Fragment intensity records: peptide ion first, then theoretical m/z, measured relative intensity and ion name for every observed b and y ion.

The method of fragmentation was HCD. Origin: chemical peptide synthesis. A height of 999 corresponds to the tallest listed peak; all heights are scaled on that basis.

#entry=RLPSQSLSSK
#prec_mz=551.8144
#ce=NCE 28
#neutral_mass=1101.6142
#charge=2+
(147.113,522) = y1|(234.145,814) = y2|(270.192,197) = b2|(321.177,833) = y3|(335.188,137) = b6++
(434.261,151) = y4|(435.246,185) = b8++|(454.277,49) = b4|(521.293,162) = y5|(582.336,261) = b5
(669.368,433) = b6|(782.452,897) = b7|(833.436,411) = y8|(869.484,999) = b8|(946.520,194) = y9
(956.516,818) = b9

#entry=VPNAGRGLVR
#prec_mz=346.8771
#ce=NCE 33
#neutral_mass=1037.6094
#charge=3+
(175.119,359) = y1|(197.128,15) = b2|(274.187,43) = y2|(300.701,11) = y5++|(311.171,17) = b3
(329.211,50) = y6++|(364.730,243) = y7++|(383.222,8) = b8++|(387.271,19) = y3|(421.751,999) = y8++
(444.293,149) = y4|(470.278,863) = y9++|(652.353,9) = b7|(657.415,8) = y6|(728.453,8) = y7
(765.437,45) = b8|(842.495,14) = y8

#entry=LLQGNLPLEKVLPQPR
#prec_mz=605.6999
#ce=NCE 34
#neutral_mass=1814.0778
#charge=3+
(175.119,406) = y1|(227.175,490) = b2|(272.172,164) = y2|(400.230,62) = y3|(483.790,49) = y8++
(497.283,999) = y4|(526.298,83) = b5|(588.859,843) = y10++|(610.367,453) = y5|(645.401,138) = y11++
(702.422,130) = y12++|(709.436,367) = y6|(730.933,757) = y13++|(794.962,605) = y14++|(837.531,226) = y7
(851.504,153) = y15++|(966.573,151) = y8|(1079.657,102) = y9|(1176.710,580) = y10

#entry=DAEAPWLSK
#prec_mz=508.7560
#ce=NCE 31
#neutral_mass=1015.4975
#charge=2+
(147.113,45) = y1|(187.071,683) = b2|(234.145,185) = y2|(315.684,227) = y5++|(316.114,410) = b3
(347.229,239) = y3|(351.203,19) = y6++|(387.151,58) = b4|(533.308,119) = y4|(630.361,999) = y5
(670.283,4) = b6|(701.398,617) = y6|(783.367,3) = b7|(830.441,479) = y7|(901.478,8) = y8

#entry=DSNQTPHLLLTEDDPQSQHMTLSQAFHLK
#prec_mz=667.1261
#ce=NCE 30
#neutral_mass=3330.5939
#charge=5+
(147.113,224) = y1|(203.066,279) = b2|(260.197,115) = y2|(397.256,204) = y3|(415.730,141) = y7++
(544.324,249) = y4|(546.215,90) = b5|(584.966,749) = y15+++|(615.361,363) = y5|(623.309,82) = y16+++
(656.845,133) = y11++|(738.348,166) = y19+++|(743.420,161) = y6|(764.390,439) = y13++|(828.420,209) = y14++
(830.452,323) = y7|(876.946,999) = y15++|(893.411,99) = b8|(934.460,222) = y16++|(943.536,141) = y8
(991.973,356) = y17++|(1006.495,104) = b9|(1044.584,138) = y9|(1056.494,167) = y18++|(1107.018,155) = y19++

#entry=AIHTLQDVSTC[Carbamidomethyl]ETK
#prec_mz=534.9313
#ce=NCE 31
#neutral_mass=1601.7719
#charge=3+
(147.113,294) = y1|(248.160,110) = y2|(268.663,17) = b5++|(269.121,12) = y4++|(319.644,28) = y5++
(322.187,107) = b3|(332.692,49) = b6++|(363.160,27) = y6++|(377.203,35) = y3|(390.206,172) = b7++
(423.235,113) = b4|(536.319,95) = b5|(537.234,184) = y4|(638.281,216) = y5|(641.303,22) = y11++
(664.378,93) = b6|(725.313,999) = y6|(779.405,561) = b7|(824.382,83) = y7|(878.473,37) = b8
(939.409,101) = y8

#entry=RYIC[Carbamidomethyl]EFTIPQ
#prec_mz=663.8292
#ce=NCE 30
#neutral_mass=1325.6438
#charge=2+
(147.076,169) = y1|(244.129,999) = y2|(357.213,16) = y3|(433.256,14) = b3|(485.726,19) = b7++
(542.268,13) = b8++|(593.286,19) = b4|(722.329,40) = b5|(869.397,14) = b6|(970.445,182) = b7
(1083.529,279) = b8